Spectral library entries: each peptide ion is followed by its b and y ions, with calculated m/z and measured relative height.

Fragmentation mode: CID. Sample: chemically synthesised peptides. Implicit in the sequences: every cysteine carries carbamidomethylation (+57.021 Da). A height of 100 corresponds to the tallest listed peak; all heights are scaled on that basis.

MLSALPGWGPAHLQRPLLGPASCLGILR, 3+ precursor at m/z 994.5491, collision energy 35
{403.201, 1} <b_4>
{516.285, 2} <b_5>
{761.948, 1} <y_14++>
{825.977, 2} <y_15++>
{856.439, 2} <b_8>
{882.519, 3} <y_16++>
{913.460, 7} <b_9>
{951.049, 3} <y_17++>
{970.040, 1} <b_18++>
{1035.094, 5} <y_19++>
{1043.567, 2} <y_10>
{1063.604, 15} <y_20++>
{1156.651, 4} <y_11>
{1185.155, 5} <y_22++>
{1233.681, 100} <y_23++>
{1290.223, 5} <y_24++>
{1291.180, 3} <b_25++>
{1325.742, 2} <y_25++>
{1369.258, 3} <y_26++>

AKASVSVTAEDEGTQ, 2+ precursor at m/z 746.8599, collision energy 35
{248.124, 4} <y_2>
{271.176, 2} <b_3>
{305.146, 5} <y_3>
{358.208, 4} <b_4>
{408.235, 1} <b_9++>
{434.188, 9} <y_4>
{457.277, 36} <b_5>
{472.756, 2} <b_10++>
{544.309, 14} <b_6>
{549.215, 21} <y_5>
{623.302, 4} <b_13++>
{643.377, 88} <b_7>
{673.825, 26} <b_14++>
{678.258, 26} <y_6>
{711.341, 8} <y_14++>
{815.462, 34} <b_9>
{850.342, 100} <y_8>
{944.505, 39} <b_10>
{949.411, 16} <y_9>
{1036.443, 52} <y_10>
{1059.532, 24} <b_11>
{1135.511, 6} <y_11>
{1188.574, 27} <b_12>
{1222.543, 5} <y_12>
{1245.596, 11} <b_13>
{1293.580, 6} <y_13>
{1346.643, 46} <b_14>

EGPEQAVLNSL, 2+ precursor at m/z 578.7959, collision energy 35
{219.134, 24} <y_2>
{284.124, 4} <b_3>
{333.177, 25} <y_3>
{413.167, 9} <b_4>
{446.261, 85} <y_4>
{541.225, 18} <b_5>
{545.329, 16} <y_5>
{612.262, 13} <b_6>
{616.366, 11} <y_6>
{711.331, 100} <b_7>
{744.425, 11} <y_7>
{824.415, 44} <b_8>
{873.468, 4} <y_8>
{938.458, 22} <b_9>
{1025.490, 15} <b_10>
{1027.542, 5} <y_10>

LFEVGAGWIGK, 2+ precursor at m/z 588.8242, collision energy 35
{204.134, 12} <y_2>
{261.160, 46} <b_2>
{317.218, 11} <y_3>
{390.202, 41} <b_3>
{458.748, 5} <y_9++>
{489.271, 35} <b_4>
{503.298, 10} <y_4>
{532.282, 10} <y_10++>
{546.292, 10} <b_5>
{560.319, 58} <y_5>
{617.329, 12} <b_6>
{631.356, 22} <y_6>
{674.351, 6} <b_7>
{688.378, 100} <y_7>
{787.446, 56} <y_8>
{860.430, 9} <b_8>
{916.489, 86} <y_9>
{973.514, 22} <b_9>
{1030.536, 4} <b_10>
{1063.557, 4} <y_10>

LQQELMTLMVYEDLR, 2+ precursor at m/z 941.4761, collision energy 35
{288.203, 6} <y_2>
{370.208, 3} <b_3>
{403.230, 6} <y_3>
{499.251, 5} <b_4>
{532.273, 15} <y_4>
{570.292, 2} <y_9++>
{612.335, 11} <b_5>
{695.336, 78} <y_5>
{743.376, 12} <b_6>
{794.404, 49} <y_6>
{820.905, 13} <y_13++>
{844.423, 11} <b_7>
{884.934, 1} <y_14++>
{925.445, 100} <y_7>
{957.507, 18} <b_8>
{1038.529, 36} <y_8>
{1088.548, 19} <b_9>
{1139.577, 56} <y_9>
{1187.616, 30} <b_10>
{1270.617, 47} <y_10>
{1350.680, 9} <b_11>
{1383.701, 16} <y_11>
{1479.722, 4} <b_12>
{1512.744, 8} <y_12>
{1594.749, 3} <b_13>
{1640.802, 12} <y_13>
{1707.833, 3} <b_14>

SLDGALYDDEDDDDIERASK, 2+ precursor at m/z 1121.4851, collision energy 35
{444.209, 2} <b_5>
{461.283, 8} <y_4>
{557.293, 5} <b_6>
{590.326, 8} <y_5>
{703.410, 23} <y_6>
{704.297, 16} <y_12++>
{720.356, 5} <b_7>
{761.811, 3} <y_13++>
{818.437, 30} <y_7>
{835.383, 9} <b_8>
{843.342, 7} <y_14++>
{899.884, 6} <y_15++>
{933.464, 29} <y_8>
{935.403, 9} <y_16++>
{950.410, 11} <b_9>
{963.914, 100} <y_17++>
{969.398, 2} <b_17++>
{1004.916, 3} <b_18++>
{1021.427, 18} <y_18++>
{1048.491, 32} <y_9>
{1079.453, 4} <b_10>
{1163.517, 13} <y_10>
{1194.480, 10} <b_11>
{1292.560, 28} <y_11>
{1309.507, 10} <b_12>
{1407.587, 35} <y_12>
{1424.534, 7} <b_13>
{1522.614, 19} <y_13>
{1539.561, 8} <b_14>
{1652.645, 1} <b_15>
{1685.677, 17} <y_14>
{1781.687, 5} <b_16>
{1798.761, 5} <y_15>
{1926.820, 1} <y_17>
{1937.788, 2} <b_17>

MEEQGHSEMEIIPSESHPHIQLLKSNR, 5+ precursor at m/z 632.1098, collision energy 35
{261.090, 3} <b_2>
{464.677, 2} <b_8++>
{477.272, 3} <y_12+++>
{520.286, 2} <y_13+++>
{530.197, 2} <b_9++>
{549.297, 2} <y_14+++>
{575.213, 4} <b_5>
{581.648, 100} <y_15+++>
{594.718, 7} <b_10++>
{603.359, 6} <y_10++>
{617.373, 2} <y_5>
{619.343, 15} <y_16+++>
{651.260, 9} <b_11++>
{657.037, 4} <y_17+++>
{671.889, 1} <y_11++>
{700.052, 2} <y_18+++>
{707.802, 5} <b_12++>
{715.405, 1} <y_12++>
{743.732, 2} <y_19+++>
{799.304, 1} <b_7>
{823.442, 2} <y_14++>
{871.968, 27} <y_15++>
{928.346, 2} <b_8>
{1188.430, 2} <b_10>
{1301.514, 2} <b_11>

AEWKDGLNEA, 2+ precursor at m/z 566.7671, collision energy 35
{201.087, 27} <b_2>
{219.098, 3} <y_2>
{315.648, 6} <b_5++>
{333.140, 9} <y_3>
{387.166, 12} <b_3>
{446.225, 2} <y_4>
{457.722, 16} <b_8++>
{466.727, 49} <y_8++>
{503.246, 3} <y_5>
{515.261, 6} <b_4>
{522.243, 100} <b_9++>
{531.249, 5} <y_9++>
{618.273, 11} <y_6>
{630.288, 5} <b_5>
{687.310, 3} <b_6>
{746.368, 21} <y_7>
{800.394, 21} <b_7>
{914.437, 19} <b_8>
{932.447, 72} <y_8>
{1043.479, 1} <b_9>

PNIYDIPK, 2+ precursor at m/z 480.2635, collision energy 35
{147.113, 5} <y_1>
{212.103, 66} <b_2>
{244.166, 54} <y_2>
{325.187, 31} <b_3>
{357.250, 84} <y_3>
{374.716, 2} <y_6++>
{431.737, 3} <y_7++>
{472.277, 100} <y_4>
{488.250, 5} <b_4>
{603.277, 81} <b_5>
{635.340, 89} <y_5>
{716.361, 19} <b_6>
{748.424, 95} <y_6>
{813.414, 3} <b_7>
{862.467, 43} <y_7>

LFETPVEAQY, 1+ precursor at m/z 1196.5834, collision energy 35
{381.177, 2} <y_3>
{491.250, 4} <b_4>
{510.219, 8} <y_4>
{588.303, 2} <b_5>
{609.288, 6} <y_5>
{687.371, 17} <b_6>
{706.341, 100} <y_6>
{807.388, 31} <y_7>
{816.414, 30} <b_7>
{887.451, 56} <b_8>
{936.431, 7} <y_8>
{1015.509, 81} <b_9>

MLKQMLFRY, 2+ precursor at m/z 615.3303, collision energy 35
{245.132, 6} <b_2>
{338.182, 15} <y_2>
{373.227, 7} <b_3>
{429.221, 2} <y_6++>
{485.251, 28} <y_3>
{493.268, 96} <y_7++>
{501.285, 40} <b_4>
{524.793, 51} <b_8++>
{549.810, 19} <y_8++>
{598.335, 42} <y_4>
{632.326, 5} <b_5>
{729.375, 61} <y_5>
{745.410, 9} <b_6>
{857.434, 100} <y_6>
{892.478, 6} <b_7>
{985.529, 23} <y_7>
{1048.579, 1} <b_8>
{1098.613, 3} <y_8>

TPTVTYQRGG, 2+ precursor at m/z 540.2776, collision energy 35
{199.108, 8} <b_2>
{289.162, 4} <y_3>
{290.646, 1} <y_5++>
{300.155, 6} <b_3>
{341.169, 2} <y_6++>
{390.704, 2} <y_7++>
{399.224, 14} <b_4>
{417.220, 16} <y_4>
{441.227, 15} <y_8++>
{474.251, 33} <b_8++>
{489.754, 32} <y_9++>
{500.271, 14} <b_5>
{502.762, 50} <b_9++>
{580.284, 27} <y_5>
{663.335, 5} <b_6>
{681.331, 100} <y_6>
{780.400, 22} <y_7>
{791.393, 3} <b_7>
{881.448, 23} <y_8>
{947.495, 1} <b_8>